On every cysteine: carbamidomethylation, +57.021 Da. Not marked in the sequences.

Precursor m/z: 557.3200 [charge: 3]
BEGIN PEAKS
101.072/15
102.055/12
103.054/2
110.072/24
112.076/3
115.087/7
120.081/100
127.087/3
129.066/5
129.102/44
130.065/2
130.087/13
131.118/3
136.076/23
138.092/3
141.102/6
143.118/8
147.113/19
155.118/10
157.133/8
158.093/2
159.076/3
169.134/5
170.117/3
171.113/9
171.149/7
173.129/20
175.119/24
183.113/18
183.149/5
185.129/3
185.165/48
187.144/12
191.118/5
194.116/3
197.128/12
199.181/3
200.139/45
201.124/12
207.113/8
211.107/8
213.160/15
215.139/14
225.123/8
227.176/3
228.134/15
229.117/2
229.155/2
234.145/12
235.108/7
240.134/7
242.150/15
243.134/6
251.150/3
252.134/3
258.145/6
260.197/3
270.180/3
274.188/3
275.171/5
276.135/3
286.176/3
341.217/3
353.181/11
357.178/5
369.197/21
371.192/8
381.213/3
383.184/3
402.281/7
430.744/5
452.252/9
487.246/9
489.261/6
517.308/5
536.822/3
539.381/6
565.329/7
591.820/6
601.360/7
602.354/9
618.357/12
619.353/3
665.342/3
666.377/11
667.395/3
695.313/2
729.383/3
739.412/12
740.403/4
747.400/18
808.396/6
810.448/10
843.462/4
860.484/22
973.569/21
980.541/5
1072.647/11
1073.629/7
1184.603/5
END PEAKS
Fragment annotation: 175.12 [y(1) +R]; 274.19 [y(2) +V]; 402.28 [y(3) +K]; 618.36 [y(5) +SE]; 747.40 [y(6) +E]; 860.48 [y(7) +L]; 430.74 [y(7)²⁺]; 973.57 [y(8) +L]; 536.82 [y(9)²⁺ +V]; 228.13 [b(2) +NL]; 357.18 [b(3) +E]; 158.09 [y(1)-NH3]; 729.38 [y(6)-H2O]; 843.46 [y(7)-NH3]; 211.11 [b(2)-NH3]; 452.25 [b(4)-H2O]; 739.41 [b(13)-H2O²⁺]; 200.14 [a(2)]; 341.22 [int LQV]; 353.18 [int ELQ-H2O]; 371.19 [int ELQ]; 101.07 [immonium Q]; 102.06 [immonium E]
Leading candidate: NLELQVLLESEKVR
Confidence: 0.99
Modifications: none; Molecular formula: C73H128N20O24; Mass error: -1.7 ppm; Cleavages seen: 10 of 13; Precursor neutral mass: 1668.938 Da; Stretches of unproven order: N1-L2, L4-Q5, S10-E11

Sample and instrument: Biological source: Homo sapiens. Sample conditions: material: peripheral blood mononuclear cells; treatment: inflammatory stimulation plus dexamethasone; extract: nuclear proteins; method: Q Exactive LC-MS/MS. Digestion protease: trypsin. Precursor fragmentation: HCD.